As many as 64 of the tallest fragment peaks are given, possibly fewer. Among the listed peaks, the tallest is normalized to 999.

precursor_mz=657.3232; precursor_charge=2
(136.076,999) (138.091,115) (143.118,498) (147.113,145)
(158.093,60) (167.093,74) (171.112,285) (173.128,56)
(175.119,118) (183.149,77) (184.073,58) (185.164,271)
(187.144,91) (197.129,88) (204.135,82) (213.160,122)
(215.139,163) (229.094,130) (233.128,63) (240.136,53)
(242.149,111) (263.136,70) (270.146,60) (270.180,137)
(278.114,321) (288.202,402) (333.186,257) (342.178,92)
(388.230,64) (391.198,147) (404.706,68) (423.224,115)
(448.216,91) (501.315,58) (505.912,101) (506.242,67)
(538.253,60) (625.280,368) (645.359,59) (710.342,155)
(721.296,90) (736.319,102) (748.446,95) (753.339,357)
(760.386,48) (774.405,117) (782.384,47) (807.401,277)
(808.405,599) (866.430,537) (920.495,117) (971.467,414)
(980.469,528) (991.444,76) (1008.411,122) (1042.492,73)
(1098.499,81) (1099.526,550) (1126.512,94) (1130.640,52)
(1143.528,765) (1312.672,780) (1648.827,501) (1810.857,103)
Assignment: AVYNLQSDFEK
Certainty: firm
Modified residues: none
Molecular formula: C59H88N14O20
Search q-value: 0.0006
Species: Flavobacterium johnsoniae
Stretches of unproven order: A1-V2, F9-E10
Assignments: imm Y (136.076) | a2 (143.118) | y1 (147.113) | b2 (171.112) | internal YNL (391.198) | y3 (423.224) | b4 (448.216) | y4 (538.253) | y5 (625.280) | y6-NH3 (736.319) | y6 (753.339) | y7 (866.430) | y8 (980.469) | y9-NH3 (1126.512) | y9 (1143.528)

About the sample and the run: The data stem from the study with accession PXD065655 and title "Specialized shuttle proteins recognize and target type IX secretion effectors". Derived from Flavobacterium johnsoniae. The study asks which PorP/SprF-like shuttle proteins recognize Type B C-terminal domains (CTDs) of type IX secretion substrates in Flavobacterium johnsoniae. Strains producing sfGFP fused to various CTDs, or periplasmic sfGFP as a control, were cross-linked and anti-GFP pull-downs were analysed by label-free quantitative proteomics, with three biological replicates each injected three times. Recorded for this sample: strain: CJ1827 (streptomycin-resistant derivative of ATCC 17061); material: cell lysate; medium: Casitone Yeast Extract (CYE); extract: anti-GFP co-immunoprecipitation after DSSO cross-linking. The proteins had been digested by trypsin. Instrument | Q Exactive Plus. Processing: isotope clusters collapsed and converted to charge 1; other peaks left as measured.